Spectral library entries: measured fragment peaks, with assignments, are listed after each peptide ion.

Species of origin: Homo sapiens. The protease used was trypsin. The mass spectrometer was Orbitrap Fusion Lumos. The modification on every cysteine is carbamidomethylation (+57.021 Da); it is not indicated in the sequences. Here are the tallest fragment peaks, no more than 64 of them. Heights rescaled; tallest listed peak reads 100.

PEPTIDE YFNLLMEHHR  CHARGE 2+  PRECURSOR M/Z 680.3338
119.587	8	?
120.080	37	Imm-F
123.048	7	?
129.102	17	?
129.664	10	?
130.087	12	?
136.075	84	Imm-Y
154.542	9	?
175.119	49	y1+
176.272	12	?
185.091	15	?
212.103	14	?
230.113	30	?
249.160	28	?
260.528	10	?
272.172	18	?
277.156	26	?
283.144	73	a2+
311.139	23	b2+
312.178	32	y2+
341.218	13	int(NLL)
425.183	42	b3+
432.209	11	y3-NH3+
449.236	31	y3+
460.241	15	?
465.234	14	?
466.238	31	?
502.260	20	?
538.268	16	b4+
578.282	35	y4+
598.798	12	y9++
642.355	17	?
662.374	14	?
709.321	92	y5+
822.403	100	y6+
887.536	14	?
935.491	31	y7+
971.479	33	?
1028.607	14	?
1049.528	65	y8+
1129.615	24	?
1143.543	20	?
Est. probability: 99%

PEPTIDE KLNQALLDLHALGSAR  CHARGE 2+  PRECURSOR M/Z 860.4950
140.518	13	?
175.119	35	y1+
178.222	14	?
262.142	13	?
304.044	22	?
314.149	22	int(NQA)
372.227	56	?
390.213	22	y4+
408.953	17	?
535.293	51	?
572.344	16	?
574.331	24	y6+
711.395	41	y7+
739.909	27	y14++
824.484	61	y8+
842.442	75	?
843.418	93	?
918.012	16	?
939.510	71	y9+
972.488	17	?
1052.594	100	y10+
1165.679	88	y11+
1236.722	71	y12+
1364.776	23	y13+
1395.675	19	?
1478.819	28	y14+
Est. probability: 99%